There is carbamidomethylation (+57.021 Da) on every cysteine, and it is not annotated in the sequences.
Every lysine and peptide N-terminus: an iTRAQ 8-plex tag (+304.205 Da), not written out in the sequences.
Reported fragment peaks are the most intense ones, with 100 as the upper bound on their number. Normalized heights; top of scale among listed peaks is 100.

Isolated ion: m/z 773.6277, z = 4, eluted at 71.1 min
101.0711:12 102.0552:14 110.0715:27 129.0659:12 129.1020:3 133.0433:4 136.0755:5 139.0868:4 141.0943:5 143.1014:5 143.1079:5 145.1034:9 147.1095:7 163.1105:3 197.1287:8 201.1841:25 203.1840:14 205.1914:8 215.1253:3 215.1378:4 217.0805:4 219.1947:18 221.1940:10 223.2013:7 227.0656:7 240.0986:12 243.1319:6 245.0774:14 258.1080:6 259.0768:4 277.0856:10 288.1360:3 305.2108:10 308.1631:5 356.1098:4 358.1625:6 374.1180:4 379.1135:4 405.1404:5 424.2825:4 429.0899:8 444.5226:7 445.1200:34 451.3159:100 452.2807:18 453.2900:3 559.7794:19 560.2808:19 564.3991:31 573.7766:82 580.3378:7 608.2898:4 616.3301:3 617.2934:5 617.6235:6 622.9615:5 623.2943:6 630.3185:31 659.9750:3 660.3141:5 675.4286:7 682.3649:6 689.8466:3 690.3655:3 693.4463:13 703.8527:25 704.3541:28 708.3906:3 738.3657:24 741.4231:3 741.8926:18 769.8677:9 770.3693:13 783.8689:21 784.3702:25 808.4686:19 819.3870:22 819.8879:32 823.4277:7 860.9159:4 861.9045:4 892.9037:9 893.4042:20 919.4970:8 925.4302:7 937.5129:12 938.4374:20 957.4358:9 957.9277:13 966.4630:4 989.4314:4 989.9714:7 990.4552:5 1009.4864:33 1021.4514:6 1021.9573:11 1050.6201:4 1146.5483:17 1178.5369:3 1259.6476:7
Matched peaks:
ion	m/z
y1	451.3159
y2	564.3991
y3	693.4463
y4	808.4686
y5	937.5129
b1	452.2807
b2	580.3378
b3	708.3906
b4	823.4277
b5	938.4374
b6	1009.4864
b7	1146.5483
b7++	573.7766
b8++	630.3185
b9++	703.8527
b10++	783.8689
b11++	819.3870
b12++	892.9037
b13++	957.4358
b14++	1021.4514
y3-H2O	675.4286
y5-H2O	919.4970
a1	424.2825
internal-IE-CO	215.1378
internal-ED-CO	217.0805
internal-ED-H2O	227.0656
internal-EQ-H2O	240.0986
internal-IE	243.1319
internal-ED	245.0774
internal-EQ	258.1080
internal-M[Oxidation]E-H2O	259.0768
internal-M[Oxidation]E	277.0856
internal-EDE-H2O	356.1098
internal-IED	358.1625
internal-EDE	374.1180
internal-CAM[Oxidation]	379.1135
internal-M[Oxidation]EQ	405.1404
immonium Q	101.0711
immonium E	102.0552
immonium H	110.0715
immonium C(cam)	133.0433
cleaved tag	305.2108
b1 M+1	453.2900
b9++ M+1	704.3541
b10++ M+1	784.3702
b11++ M+1	819.8879
b13++ M+1	957.9277
b14++ M+1	1021.9573
Top candidate: FQQDDAHIFCAM[Oxidation]EQIEDEIK
Chance of being right: 0.99
Precursor error: -2.3 ppm
Explained intensity: 64%
Cleavages seen: 19 of 19
Observed mass: 3090.482 Da

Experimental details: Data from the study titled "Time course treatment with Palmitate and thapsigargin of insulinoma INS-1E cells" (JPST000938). The sample is from Rattus rattus. Experimental condition: material: INS-1E insulinoma cells; strain: INS-1E. The digestion used trypsin. Fragment spectra were generated by HCD and measured on LTQ Orbitrap Velos.